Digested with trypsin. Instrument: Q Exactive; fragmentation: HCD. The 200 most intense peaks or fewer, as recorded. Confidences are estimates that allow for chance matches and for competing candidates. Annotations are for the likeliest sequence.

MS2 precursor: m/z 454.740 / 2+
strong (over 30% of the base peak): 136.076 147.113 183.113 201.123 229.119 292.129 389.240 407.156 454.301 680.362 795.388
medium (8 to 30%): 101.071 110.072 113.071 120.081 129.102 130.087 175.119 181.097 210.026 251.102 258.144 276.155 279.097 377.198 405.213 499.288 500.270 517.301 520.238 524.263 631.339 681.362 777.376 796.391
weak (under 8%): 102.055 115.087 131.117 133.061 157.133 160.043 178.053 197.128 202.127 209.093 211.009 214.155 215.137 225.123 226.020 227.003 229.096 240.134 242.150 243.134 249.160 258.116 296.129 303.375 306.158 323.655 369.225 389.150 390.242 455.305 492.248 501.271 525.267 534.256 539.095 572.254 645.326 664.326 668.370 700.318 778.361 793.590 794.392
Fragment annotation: 101.071 Imm-Q | 102.055 Imm-E | 129.102 y1-H2O | 130.087 y1-NH3 | 136.076 Imm-Y | 147.113 y1 | 201.123 a2 | 202.127 a2 M+1 | 214.155 internal-QL-CO | 215.137 internal-LE-CO | 225.123 internal-LE-H2O | 229.119 b2 | 242.150 internal-QL | 243.134 internal-LE | 251.102 internal-DY-CO | 258.144 y2-H2O | 276.155 y2 | 279.097 internal-DY | 292.129 internal-YQ | 389.240 y3 | 390.242 y3 M+1 | 405.213 internal-YQL | 407.156 internal-DYQ | 492.248 a4 | 499.288 y4-H2O | 500.270 y4-NH3 | 501.271 y4-NH3 M+1 | 517.301 y4 | 520.238 b4 | 534.256 internal-YQLE | 680.362 y5 | 681.362 y5 M+1 | 777.376 y6-H2O | 778.361 y6-NH3 | 795.388 y6 | 796.391 y6 M+1
ID: LDYQLEK (very strong)
Modified residues: none | Molecular formula: C41H65N9O14 | Cleavages seen: 6 of 6 | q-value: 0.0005 | Neutral mass: 907.465 Da | Stretches of unproven order: none